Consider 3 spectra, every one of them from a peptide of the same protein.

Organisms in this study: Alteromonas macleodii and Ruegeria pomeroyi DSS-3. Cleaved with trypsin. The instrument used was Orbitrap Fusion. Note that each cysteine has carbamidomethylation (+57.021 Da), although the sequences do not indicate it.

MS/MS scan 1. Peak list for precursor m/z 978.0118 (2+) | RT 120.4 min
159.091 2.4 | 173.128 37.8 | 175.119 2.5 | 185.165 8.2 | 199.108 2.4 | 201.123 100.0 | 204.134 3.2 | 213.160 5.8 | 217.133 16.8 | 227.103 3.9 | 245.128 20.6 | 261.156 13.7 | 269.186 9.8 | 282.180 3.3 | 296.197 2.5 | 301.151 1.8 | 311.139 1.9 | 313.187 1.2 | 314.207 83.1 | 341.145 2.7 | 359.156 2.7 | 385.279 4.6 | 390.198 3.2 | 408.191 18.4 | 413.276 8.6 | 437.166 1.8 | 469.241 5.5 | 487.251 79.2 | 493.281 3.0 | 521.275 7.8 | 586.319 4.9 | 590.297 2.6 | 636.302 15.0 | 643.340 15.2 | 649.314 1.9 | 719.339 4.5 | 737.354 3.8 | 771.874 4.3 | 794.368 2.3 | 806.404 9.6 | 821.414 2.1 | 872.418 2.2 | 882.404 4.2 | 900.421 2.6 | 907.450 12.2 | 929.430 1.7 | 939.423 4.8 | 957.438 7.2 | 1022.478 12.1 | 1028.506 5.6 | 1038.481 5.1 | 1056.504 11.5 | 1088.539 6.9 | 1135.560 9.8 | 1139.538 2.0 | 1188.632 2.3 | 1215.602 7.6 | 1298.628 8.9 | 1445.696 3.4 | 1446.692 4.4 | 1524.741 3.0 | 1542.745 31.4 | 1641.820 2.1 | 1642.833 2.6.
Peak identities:
201.12,b2
314.21,b3
487.25,y5
173.13,a2
1542.75,y14
245.13,int(PF)
408.19,int(PFY)
217.13,int(PF-CO)
643.34,y7
636.30,int(PFYLD)
261.16,y3
907.45,y9
1022.48,y10
1135.56,y11
806.40,y8
1298.63,y12
413.28,b4
185.17,int(VI-CO)
521.28,int(PFYL)
213.16,int(VI)
469.24,y5-H2O
586.32,y6
385.28,a4
1446.69,y13 iso1
771.87,y14^2+
227.10,int(PE)
737.35,int(PFYLDT)
1445.70,y13
390.20,y4
204.13,y2
1524.74,y14-H2O
341.15,int(PEGG)
1642.83,y15 iso1
296.20,b3-H2O
199.11,int(PE-CO)
821.41,y15^2+
1641.82,y15
311.14,int(FY)
437.17,int(DTYG)
Putative peptide: TVIVPFYLDTYGVPEGGK, 99%

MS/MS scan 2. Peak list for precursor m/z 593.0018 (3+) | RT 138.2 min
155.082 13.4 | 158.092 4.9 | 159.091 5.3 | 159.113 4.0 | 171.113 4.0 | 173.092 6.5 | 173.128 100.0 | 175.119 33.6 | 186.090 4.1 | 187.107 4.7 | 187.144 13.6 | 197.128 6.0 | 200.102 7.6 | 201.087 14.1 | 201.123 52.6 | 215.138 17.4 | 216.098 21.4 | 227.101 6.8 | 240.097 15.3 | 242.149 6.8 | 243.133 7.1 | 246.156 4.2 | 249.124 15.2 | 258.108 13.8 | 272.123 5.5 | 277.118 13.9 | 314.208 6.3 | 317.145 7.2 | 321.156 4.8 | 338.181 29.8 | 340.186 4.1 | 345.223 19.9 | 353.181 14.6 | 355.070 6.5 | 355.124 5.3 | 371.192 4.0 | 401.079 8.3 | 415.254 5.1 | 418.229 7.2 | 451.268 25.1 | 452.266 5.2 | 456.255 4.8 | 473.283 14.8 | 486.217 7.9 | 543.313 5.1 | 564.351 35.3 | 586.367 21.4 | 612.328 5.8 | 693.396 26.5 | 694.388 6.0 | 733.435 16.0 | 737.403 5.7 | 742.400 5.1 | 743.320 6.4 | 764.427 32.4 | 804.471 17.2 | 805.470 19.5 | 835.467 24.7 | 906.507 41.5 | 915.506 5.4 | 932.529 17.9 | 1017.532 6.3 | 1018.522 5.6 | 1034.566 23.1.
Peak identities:
173.13,a2
201.12,b2
906.51,y8
564.35,y4
175.12,y1
764.43,y6
338.18,y2
693.40,y5
451.27,y3
835.47,y7
1034.57,y9
216.10,int(SQ)
215.14,int(LT)
201.09,int(AE)
187.14,int(LT-CO)
200.10,int(QA)
317.15,int(TSQ)
243.13,int(EL)
242.15,int(QI)
173.09,int(AE-CO)
314.21,b3
1017.53,y9-NH3
197.13,int(LT-H2O)
612.33,b6-H2O
272.12,int(AAE)
415.25,b4
158.09,y1-NH3
321.16,y2-NH3
Putative peptide: SILTSQIQAAAELIYR, 99%
Apparently also in the isolation window: EQIEQDVQAFLQGLR (3+, m/z 591.98): b2 258.11, y3 345.22, b3 371.19, y4 473.28, y5 586.37, y6 733.44, b6 743.32, y7 804.47, y8 932.53

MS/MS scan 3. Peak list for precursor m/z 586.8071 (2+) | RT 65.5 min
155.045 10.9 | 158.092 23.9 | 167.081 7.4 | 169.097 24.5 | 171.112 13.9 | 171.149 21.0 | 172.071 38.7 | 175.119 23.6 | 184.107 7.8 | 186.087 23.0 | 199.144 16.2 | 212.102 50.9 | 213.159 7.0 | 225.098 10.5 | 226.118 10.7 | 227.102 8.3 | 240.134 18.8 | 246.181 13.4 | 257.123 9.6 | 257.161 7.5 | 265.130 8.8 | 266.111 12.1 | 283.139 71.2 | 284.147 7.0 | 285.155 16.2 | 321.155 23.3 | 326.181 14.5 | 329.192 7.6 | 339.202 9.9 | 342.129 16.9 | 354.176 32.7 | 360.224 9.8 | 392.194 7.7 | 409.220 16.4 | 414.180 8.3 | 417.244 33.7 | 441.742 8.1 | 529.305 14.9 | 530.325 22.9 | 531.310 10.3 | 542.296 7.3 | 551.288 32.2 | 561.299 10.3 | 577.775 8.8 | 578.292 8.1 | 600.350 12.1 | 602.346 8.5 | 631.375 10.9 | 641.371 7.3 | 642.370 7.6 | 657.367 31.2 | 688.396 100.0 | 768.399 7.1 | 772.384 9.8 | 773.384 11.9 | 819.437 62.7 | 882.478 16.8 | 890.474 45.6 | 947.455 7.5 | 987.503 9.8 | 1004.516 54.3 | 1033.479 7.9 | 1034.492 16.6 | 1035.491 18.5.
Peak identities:
688.40,y7
283.14,b3
819.44,y8
1004.52,y10
212.10,int(PN)
890.47,y9
172.07,int(GN)
417.24,y4
354.18,b4
551.29,y11^2+
169.10,b2
158.09,int(NA-CO)
186.09,int(NA)
530.33,y5
285.16,int(LGN)
326.18,a4
171.11,int(LG)
246.18,y2
266.11,b3-NH3
631.38,y6
360.22,y3
265.13,b3-H2O
414.18,int(PNAM)
578.29,precursor-NH3^2+
184.11,int(PN-CO)
Putative peptide: APNAMGTLGNVK, 99%

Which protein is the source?
Uncharacterized protein (SPO1221, Q5LU37, Ruegeria pomeroyi).

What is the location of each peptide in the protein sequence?
TVIVPFYLDTYGVPEGGK (124-141), SILTSQIQAAAELIYR (149-164), APNAMGTLGNVK (328-339).

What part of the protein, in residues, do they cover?
46 of 660 residues; coverage 7%.